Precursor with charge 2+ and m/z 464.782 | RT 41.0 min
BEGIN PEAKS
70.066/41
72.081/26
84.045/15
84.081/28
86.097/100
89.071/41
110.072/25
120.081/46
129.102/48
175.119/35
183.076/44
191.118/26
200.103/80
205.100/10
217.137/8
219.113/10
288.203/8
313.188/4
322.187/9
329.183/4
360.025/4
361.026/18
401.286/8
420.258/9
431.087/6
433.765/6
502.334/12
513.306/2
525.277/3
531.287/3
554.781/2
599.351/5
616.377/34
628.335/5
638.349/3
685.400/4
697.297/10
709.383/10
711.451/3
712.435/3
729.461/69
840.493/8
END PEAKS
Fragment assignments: imm Q-NH3 at 84.045, imm L/I at 86.097, y1 at 175.119, b2-NH3 at 183.076, b2 at 200.103, y2 at 288.203, b3 at 313.188, int LNT at 329.183, y3 at 401.286, y7-H2O++ at 420.258, y4 at 502.334, y5-NH3 at 599.351, y5 at 616.377, y6-H2O at 711.451, y6-NH3 at 712.435, y6 at 729.461, y7-NH3 at 840.493
Leading candidate: AQLNTLIR
Assignment confidence: 99%
Mods: none | Calculated mass: 927.5502 Da | Share of listed intensity explained: 53% | Bonds covered: 6 of 7 | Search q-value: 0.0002 | Protein's organism: Mus musculus | Neutral mass: 927.549 Da

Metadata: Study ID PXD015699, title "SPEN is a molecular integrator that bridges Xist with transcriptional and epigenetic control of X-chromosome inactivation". The material is from Mus musculus. Nuclear extracts from 50 million cells, sonication and Benzonase digestion, overnight GFP-trap magnetic agarose immunoprecipitation, five washes. Conditions of this sample: material: nuclear extract; extract: GFP-trap immunoprecipitate. The enzyme used for digestion was trypsin. The fragmentation method was HCD, and the measurements were made on Q Exactive HF-X.